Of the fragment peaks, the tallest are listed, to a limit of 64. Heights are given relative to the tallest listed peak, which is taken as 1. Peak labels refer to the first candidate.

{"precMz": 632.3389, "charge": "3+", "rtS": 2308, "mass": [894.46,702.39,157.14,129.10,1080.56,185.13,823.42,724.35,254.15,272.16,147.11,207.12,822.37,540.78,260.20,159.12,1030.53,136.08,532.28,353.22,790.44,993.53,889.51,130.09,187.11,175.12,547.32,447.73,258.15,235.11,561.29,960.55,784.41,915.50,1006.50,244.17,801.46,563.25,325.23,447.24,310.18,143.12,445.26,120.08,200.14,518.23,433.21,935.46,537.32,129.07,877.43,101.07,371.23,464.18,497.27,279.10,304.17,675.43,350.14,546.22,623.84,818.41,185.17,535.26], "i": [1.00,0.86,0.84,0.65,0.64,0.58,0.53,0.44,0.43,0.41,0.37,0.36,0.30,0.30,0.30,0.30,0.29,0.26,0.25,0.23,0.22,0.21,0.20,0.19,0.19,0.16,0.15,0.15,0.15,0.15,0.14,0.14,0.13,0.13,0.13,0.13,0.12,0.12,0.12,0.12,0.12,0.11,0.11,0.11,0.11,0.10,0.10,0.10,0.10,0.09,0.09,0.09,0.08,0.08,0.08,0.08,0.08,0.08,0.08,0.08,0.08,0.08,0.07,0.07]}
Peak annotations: 147.11 [y1], 260.20 [y2], 547.32 [y5], 790.44 [y7], 889.51 [y8], 445.26 [y8²⁺], 960.55 [y9], 537.32 [y10²⁺], 784.41 [y14²⁺], 129.07 [b2], 822.37 [b8], 935.46 [b9], 1006.50 [b10], 818.41 [b16²⁺], 129.10 [y1-H2O], 130.09 [y1-NH3], 371.23 [y3-H2O], 101.07 [a2], 136.08 [imm Y]
Candidate: GAAKDYTDLAVDKGTEIK
How sure: 0.99
Mods: none; Elemental formula: C82H135N21O30; Precursor error: +14.0 ppm; Matched intensity: 25%; Backbone bonds with an ion: 9 of 17; From protein: YtxH domain-containing protein (RAK27_06805, A0AAW9K207); Species: Carnobacterium maltaromaticum; Residues the ladder does not order: G1-A2, A3-K4, D5-D8, D12-K13, G14-E16
Another precursor seems to contribute: AYDNVAVVEER (2+, m/z 632.82): 175.12 [y1], 235.11 [b2], 304.17 [y2], 350.14 [b3], 433.21 [y3], 464.18 [b4], 532.28 [y4], 563.25 [b5], 702.39 [y6], 801.46 [y7], 915.50 [y8], 1030.53 [y9]

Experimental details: Sample conditions: material: bacterial cells; medium: meat simulation medium; time: exponential growth phase. Cleavage enzyme: trypsin. The spectra come from Q Exactive HF-X, and fragmentation was by HCD.